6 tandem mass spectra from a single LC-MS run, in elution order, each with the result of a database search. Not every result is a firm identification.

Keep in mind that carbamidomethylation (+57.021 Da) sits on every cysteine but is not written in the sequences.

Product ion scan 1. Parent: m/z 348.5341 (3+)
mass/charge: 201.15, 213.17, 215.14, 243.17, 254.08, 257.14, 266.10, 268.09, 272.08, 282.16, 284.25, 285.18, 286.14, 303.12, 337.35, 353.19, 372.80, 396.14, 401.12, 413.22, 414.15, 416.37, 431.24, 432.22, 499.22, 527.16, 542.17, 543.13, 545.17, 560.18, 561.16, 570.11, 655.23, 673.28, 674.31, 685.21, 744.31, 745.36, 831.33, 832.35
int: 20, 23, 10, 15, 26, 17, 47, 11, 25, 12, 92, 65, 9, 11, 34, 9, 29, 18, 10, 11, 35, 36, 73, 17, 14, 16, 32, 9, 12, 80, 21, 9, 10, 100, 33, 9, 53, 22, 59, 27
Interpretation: VLSALEFHK, 99%
Mods: none | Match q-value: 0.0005 | From protein: Putative endonuclease MutS2 (mutSB, P94545) | Taxon: Bacillus subtilis | Neutral mass: 1042.580 Da
Ion assignments:
213.17	b2
266.10	y2-H2O
282.16	b3-H2O
284.25	y2
337.35	y5++
372.80	y6++
413.22	y3-H2O
414.15	y3-NH3
416.37	y7++
431.24	y3
432.22	y3 M+1
560.18	y4
561.16	y4 M+1
655.23	y5-H2O
673.28	y5
674.31	y5 M+1
744.31	y6
745.36	y6 M+1
831.33	y7
832.35	y7 M+1

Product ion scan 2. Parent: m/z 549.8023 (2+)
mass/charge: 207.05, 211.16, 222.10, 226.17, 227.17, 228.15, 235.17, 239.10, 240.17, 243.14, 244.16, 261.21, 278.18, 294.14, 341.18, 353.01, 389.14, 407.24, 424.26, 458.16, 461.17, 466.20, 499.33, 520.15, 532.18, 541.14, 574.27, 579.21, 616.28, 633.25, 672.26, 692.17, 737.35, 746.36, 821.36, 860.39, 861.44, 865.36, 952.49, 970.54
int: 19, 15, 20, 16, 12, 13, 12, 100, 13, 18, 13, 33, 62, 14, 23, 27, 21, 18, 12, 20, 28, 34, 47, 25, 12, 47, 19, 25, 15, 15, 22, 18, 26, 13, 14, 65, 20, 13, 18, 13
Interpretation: THNLILEMK, 99%
Mods: none | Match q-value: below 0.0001 | From protein: 4-hydroxy-3-methylbut-2-enyl diphosphate reductase (ispH, P54473) | Taxon: Bacillus subtilis | Neutral mass: 1097.590 Da
Ion assignments:
211.16	a2
239.10	b2
278.18	y2
353.01	b3
389.14	y3-H2O
407.24	y3
466.20	b4
499.33	y8++
520.15	y4
541.14	precursor-H2O++
579.21	b5
616.28	y5-NH3
633.25	y5
692.17	b6
746.36	y6
821.36	b7
860.39	y7
861.44	y7 M+1
952.49	b8

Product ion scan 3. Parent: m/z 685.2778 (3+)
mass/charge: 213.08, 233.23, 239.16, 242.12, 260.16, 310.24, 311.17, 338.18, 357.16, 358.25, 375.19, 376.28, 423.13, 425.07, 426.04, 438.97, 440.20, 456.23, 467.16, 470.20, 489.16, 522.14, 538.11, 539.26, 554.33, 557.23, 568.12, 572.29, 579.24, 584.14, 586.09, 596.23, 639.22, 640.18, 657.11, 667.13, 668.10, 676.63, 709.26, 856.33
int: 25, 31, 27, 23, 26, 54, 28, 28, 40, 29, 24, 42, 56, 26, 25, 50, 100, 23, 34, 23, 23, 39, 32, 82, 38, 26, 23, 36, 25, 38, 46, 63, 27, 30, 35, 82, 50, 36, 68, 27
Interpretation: ENTEDDSYDEFLEEYR, 90%
Mods: none | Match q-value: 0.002 | From protein: Chaperone protein HtpG (htpG, P46208) | Taxon: Bacillus subtilis | Neutral mass: 2052.812 Da
Ion assignments:
338.18	y2
456.23	b4-H2O
467.16	y3
579.24	y4-NH3
596.23	y4
709.26	y5
856.33	y6

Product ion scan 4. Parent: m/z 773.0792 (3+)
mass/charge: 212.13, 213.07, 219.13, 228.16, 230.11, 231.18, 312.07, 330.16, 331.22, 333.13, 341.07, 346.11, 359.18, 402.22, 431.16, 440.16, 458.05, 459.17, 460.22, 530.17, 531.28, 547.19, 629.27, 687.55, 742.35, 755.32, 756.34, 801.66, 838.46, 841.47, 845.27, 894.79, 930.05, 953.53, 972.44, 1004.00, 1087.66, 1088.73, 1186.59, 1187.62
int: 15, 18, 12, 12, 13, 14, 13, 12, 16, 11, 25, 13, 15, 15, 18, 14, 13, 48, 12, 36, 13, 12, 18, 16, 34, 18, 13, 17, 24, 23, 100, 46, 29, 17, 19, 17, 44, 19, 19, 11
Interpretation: (pyro)-QTVFAVSTSETRPILTGVNWK, 90%
Mods: cyclisation to pyroglutamate on the N-terminus | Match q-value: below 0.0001 | From protein: Beta sliding clamp (dnaN, P05649) | Taxon: Bacillus subtilis | Neutral mass: 2316.216 Da
Ion assignments:
213.07	b2
312.07	b3
333.13	y2
431.16	a4
459.17	b4
460.22	b4 M+1
530.17	b5
531.28	b5 M+1
629.27	b6
801.66	y14++
845.27	y15++
894.79	y16++
930.05	y17++
1004.00	y18++

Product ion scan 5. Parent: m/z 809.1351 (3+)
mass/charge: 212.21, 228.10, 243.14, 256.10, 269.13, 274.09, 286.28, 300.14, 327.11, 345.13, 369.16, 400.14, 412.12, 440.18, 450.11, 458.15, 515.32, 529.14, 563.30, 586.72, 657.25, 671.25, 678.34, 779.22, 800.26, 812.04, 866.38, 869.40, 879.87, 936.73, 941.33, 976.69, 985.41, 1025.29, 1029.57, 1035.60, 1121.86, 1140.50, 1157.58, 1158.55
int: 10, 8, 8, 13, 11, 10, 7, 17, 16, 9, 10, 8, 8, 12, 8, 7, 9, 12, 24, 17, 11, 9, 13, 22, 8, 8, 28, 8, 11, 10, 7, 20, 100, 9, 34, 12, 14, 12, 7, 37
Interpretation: KGLVLFTYLHLAAEPELAQALK, 60%
Neutral mass: 2424.383 Da
Ion assignments:
243.14	y2-NH3
256.10	b5++
586.72	b10++
779.22	b14++
869.40	y8
1035.60	b9
1140.50	y11 or b21++

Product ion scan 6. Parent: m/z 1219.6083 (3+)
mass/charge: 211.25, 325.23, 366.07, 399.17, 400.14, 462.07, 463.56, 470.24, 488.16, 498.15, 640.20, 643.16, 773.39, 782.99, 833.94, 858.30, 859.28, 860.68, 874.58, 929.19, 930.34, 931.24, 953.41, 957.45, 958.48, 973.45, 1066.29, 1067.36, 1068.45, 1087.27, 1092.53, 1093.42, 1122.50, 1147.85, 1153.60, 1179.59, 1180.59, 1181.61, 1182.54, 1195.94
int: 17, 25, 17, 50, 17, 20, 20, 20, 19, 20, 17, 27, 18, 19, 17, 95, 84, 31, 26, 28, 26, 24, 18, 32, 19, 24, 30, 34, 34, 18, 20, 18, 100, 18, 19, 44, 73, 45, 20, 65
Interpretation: AALESEGFESVFFPAEAAHDLSHQIVAASSNGLVR, 60%
Neutral mass: 3655.803 Da
Ion assignments:
640.20	b7-H2O
833.94	y16++
874.58	y9
929.19	y18-H2O++
973.45	y10
1092.53	a11
1122.50	y22++
1153.60	b22++
1195.94	y23++ or y34+++

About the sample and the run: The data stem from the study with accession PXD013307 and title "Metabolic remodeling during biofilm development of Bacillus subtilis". Organism(s): Bacillus subtilis subsp. subtilis NCIB 3610 = ATCC 6051 = DSM 10. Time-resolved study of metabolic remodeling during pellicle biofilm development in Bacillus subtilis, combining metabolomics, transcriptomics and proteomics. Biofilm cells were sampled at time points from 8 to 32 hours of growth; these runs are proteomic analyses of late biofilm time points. Recorded for this sample: strain: NCIB 3610; material: pellicle biofilm cells; time: 32 h. Proteins were proteolysed with trypsin. Peptides were fragmented with HCD. MS2 resolution: low (0.5 m/z tolerance).